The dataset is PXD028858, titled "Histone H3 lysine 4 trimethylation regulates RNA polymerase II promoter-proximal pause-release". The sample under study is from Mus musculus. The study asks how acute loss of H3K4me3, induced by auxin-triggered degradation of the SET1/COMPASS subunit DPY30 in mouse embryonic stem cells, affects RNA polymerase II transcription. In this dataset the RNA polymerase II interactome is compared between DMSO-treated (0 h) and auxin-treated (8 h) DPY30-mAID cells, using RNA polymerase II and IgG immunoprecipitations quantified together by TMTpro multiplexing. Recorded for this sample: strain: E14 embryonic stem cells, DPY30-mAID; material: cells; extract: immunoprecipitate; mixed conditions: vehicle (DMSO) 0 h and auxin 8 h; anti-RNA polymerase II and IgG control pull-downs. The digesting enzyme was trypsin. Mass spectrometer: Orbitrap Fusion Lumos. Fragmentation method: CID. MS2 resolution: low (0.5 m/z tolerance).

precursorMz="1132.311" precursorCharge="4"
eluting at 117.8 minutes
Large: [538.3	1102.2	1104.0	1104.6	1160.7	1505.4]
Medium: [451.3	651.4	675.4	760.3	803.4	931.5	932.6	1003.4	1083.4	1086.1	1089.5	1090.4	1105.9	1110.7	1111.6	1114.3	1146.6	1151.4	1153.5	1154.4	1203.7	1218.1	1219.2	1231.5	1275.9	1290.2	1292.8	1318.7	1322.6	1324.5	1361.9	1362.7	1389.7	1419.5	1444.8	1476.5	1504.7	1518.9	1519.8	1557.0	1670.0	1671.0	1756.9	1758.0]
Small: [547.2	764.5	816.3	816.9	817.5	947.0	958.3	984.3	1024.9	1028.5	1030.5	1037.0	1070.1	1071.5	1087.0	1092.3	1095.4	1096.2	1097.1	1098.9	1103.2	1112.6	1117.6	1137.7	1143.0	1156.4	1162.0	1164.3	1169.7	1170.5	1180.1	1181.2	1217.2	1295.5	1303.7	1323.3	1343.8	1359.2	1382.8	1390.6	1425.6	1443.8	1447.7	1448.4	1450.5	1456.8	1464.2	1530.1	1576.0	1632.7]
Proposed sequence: [+304.2071]-LEQQQSAGGDAEGGGDDGDEVPQVDAYELLDAVEILSK[+304.2071] (0.99)
Modified residues: a TMTpro tag on the N-terminus and a TMTpro tag on K38
Chemical formula: C180[13C]14H307N45[15N]4O74
Explained intensity: 45%
Backbone bonds with an ion: 22 of 37
From protein: Cytoskeleton-associated protein 5 (Ckap5, A2AGT5)
Neutral mass: 4525.215 Da
Residues the ladder does not order: L1-E2, S6-A7, D17-G18, E20-V21, P22-V24, D25-E34
Identified fragments: y(1) at 451.3; y(2) at 538.3; y(3) at 651.4; y(4) at 764.5; y(17)²⁺ at 1104.0; y(19)²⁺ at 1218.1; y(20)²⁺ at 1275.9; y(22)²⁺ at 1361.9; y(23)²⁺ at 1419.5; y(24)²⁺ at 1447.7; y(25)²⁺ at 1476.5; y(26)²⁺ at 1504.7; b(2) at 547.2; b(3) at 675.4; b(4) at 803.4; b(5) at 931.5; b(7) at 1089.5; b(8) at 1146.6; b(9) at 1203.7; b(10) at 1318.7; b(11) at 1389.7; b(14) at 1632.7; b(21)²⁺ at 1160.7; b(24)²⁺ at 1322.6; b(7)-H2O at 1071.5; b(20)-H2O²⁺ at 1102.2; b(21)-H2O²⁺ at 1151.4; b(5)+i at 932.6; b(7)+i at 1090.4; b(11)+i at 1390.6